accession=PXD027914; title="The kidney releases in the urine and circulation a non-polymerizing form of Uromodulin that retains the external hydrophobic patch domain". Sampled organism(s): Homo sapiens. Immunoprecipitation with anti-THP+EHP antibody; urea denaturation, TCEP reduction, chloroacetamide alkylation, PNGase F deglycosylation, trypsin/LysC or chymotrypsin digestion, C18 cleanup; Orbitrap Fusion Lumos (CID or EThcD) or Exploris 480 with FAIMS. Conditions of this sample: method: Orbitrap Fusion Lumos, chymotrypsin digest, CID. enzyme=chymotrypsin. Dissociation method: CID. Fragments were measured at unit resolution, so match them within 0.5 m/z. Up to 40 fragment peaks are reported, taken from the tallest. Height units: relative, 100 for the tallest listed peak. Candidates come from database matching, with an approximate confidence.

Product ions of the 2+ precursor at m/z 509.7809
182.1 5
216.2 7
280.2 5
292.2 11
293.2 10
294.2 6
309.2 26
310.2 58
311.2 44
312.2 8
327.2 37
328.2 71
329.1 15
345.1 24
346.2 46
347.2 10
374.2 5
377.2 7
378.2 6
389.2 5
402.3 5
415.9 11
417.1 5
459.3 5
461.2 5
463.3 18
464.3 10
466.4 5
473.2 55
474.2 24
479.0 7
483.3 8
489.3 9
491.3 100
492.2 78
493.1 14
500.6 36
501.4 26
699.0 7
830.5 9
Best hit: TSNNIDVKK - leaning
Precursor neutral mass: 1017.547 Da
Peak annotations: 500.6: prec-H2O 2+, 415.9: y7 2+, 489.3: y4, 830.5: y7, 389.2: a4, 459.3: y8 2+, 374.2: y3